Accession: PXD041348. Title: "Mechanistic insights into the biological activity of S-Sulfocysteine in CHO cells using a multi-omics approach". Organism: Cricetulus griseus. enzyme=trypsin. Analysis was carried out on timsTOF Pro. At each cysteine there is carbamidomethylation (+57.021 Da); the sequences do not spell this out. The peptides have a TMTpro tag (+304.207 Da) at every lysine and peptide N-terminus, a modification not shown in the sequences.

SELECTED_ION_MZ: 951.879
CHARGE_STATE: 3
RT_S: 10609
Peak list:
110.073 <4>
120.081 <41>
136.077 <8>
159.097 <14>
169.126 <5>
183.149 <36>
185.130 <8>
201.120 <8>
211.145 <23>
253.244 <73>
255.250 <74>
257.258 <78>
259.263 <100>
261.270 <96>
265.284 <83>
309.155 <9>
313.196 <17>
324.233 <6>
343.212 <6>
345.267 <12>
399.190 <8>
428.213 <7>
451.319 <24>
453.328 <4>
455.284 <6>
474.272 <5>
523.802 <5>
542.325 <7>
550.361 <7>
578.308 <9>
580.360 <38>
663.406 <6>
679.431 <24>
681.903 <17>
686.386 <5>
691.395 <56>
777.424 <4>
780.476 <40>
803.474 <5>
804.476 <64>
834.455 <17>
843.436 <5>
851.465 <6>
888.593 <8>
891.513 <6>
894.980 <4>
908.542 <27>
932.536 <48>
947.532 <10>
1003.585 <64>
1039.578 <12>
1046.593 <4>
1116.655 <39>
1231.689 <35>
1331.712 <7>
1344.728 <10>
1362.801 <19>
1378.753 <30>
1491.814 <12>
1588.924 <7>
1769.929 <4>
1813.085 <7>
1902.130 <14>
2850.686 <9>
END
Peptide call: GDTLLQALDFLPLLMQTVEK
Probability: 0.99
Molecular formula: C118[13C]14H219N25[15N]4O37S | Calculated monoisotopic mass: 2852.6218 Da | Residues the ladder does not order: G1-T3, P12-L14
Assignments: 120.081 imm(F) | 183.149 internal LP-CO | 185.130 internal AL | 211.145 internal LP | 428.213 internal QALD | 451.319 y1 | 578.308 b3 | 580.360 y2 | 679.431 y3 | 681.903 y9++ | 691.395 b4 | 780.476 y4 | 803.474 y11-NH3++ | 804.476 b5 | 891.513 y5-NH3 | 908.542 y5 | 932.536 b6 | 1003.585 b7 | 1039.578 y6 | 1116.655 b8 | 1231.689 b9 | 1362.801 y9 | 1378.753 b10 | 1491.814 b11